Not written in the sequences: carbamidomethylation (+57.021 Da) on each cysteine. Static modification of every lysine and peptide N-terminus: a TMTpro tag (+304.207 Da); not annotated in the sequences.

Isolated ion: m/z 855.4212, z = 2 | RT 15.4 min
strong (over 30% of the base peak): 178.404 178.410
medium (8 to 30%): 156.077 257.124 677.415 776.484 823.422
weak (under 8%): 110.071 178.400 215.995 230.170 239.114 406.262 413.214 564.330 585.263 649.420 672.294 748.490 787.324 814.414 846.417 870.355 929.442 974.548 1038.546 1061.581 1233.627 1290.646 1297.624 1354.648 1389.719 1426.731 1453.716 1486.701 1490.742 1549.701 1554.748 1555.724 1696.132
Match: TTGIVM(+15.99)DSGDGVTH [0.99]
Chemical formula: C64[13C]7H117N17[15N]2O27S
Monoisotopic mass: 1708.8263 Da
Mass error: +0.9 ppm
Explained intensity: 55%
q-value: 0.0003
Peptide ends: one end was not made by the enzyme
Fragment ions: y1 (156.077) | y2 (257.124) | y4 (413.214) | y6 (585.263) | y7 (672.294) | y8 (787.324) | b1 (406.262) | b3 (564.330) | b4 (677.415) | b5 (776.484) | b7 (1038.546) | b10 (1297.624) | b11 (1354.648) | b12 (1453.716) | y2-H2O (239.114) | y9-CH4SO (870.355) | b7-CH4SO (974.548) | b8-CH4SO (1061.581) | b10-CH4SO (1233.627) | b11-CH4SO (1290.646) | b12-CH4SO (1389.719) | a4 (649.420) | a5 (748.490) | precursor-CH4SO++ (823.422) | precursor-H2O++ (846.417) | immonium H (110.071)

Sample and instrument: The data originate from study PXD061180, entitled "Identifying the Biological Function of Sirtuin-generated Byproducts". The material is from Homo sapiens. Sample details: strain: HCT116; material: cell lysate; extract: soluble fraction after 48-58 °C heat gradient; multiplexed treatments: water control, O-acetyl-ADP-ribose, ADP-ribose, nicotinamide, NAD, AMP (1 mM each). Proteins were subjected to digestion with trypsin. For these measurements the instrument was Orbitrap Fusion Lumos and fragmentation was done by HCD.